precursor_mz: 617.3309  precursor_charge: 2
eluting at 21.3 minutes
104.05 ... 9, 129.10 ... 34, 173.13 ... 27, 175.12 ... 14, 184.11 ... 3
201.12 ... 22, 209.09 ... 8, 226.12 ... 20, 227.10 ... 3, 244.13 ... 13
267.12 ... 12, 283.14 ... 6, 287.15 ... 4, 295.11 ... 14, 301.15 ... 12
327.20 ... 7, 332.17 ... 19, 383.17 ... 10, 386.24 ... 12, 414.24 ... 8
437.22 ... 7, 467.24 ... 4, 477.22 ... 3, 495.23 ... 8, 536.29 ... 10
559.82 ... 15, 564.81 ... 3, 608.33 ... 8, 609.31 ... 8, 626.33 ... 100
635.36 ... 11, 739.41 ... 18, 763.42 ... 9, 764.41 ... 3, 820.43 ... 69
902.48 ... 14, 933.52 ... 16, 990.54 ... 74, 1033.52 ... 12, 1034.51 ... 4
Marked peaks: y1 (175.12) | y3 (437.22) | y4 (536.29) | y5 (635.36) | y6 (763.42) | y7 (820.43) | y8 (933.52) | y9 (990.54) | y10++ (559.82) | b2 (244.13) | b3 (301.15) | b4 (414.24) | b2-H2O (226.12) | b2-NH3 (227.10) | b3-H2O (283.14) | a4 (386.24) | precursor-H2O++ (608.33) | int(QVV) (327.20)
Call: DKGIGQVVFDR (0.90)
Precursor error: -3.3 ppm | Bonds covered: 9 of 10 | Protein match: Large ribosomal subunit protein uL18 (rplR, A0A8S0XVA5) | Species: Acididesulfobacillus acetoxydans | Order not shown by the fragments: F9-D10
Probable second peptide in the scan: SIMYIPGNNPK, charge 2, m/z 617.32; its peaks: b2 (201.12) | b3 (332.17) | b4 (495.23) | y6 (626.33) | y7 (739.41) | y8 (902.48) | y9 (1033.52)

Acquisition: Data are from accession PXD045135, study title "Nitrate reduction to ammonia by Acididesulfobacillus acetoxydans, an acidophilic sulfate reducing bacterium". This sample is of Acididesulfobacillus acetoxydans origin. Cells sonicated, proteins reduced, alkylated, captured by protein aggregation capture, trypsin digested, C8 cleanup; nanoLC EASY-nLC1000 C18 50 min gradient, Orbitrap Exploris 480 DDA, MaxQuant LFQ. Recorded for this sample: strain: DSM 29876; material: cells; medium: anoxic basal medium with glycerol and yeast extract; time: mid-exponential phase; treatment: sulfate as electron acceptor (20 mM sulfate). The proteins underwent trypsin digestion. Peptides were fragmented with HCD and the spectra were recorded on Orbitrap Exploris 480.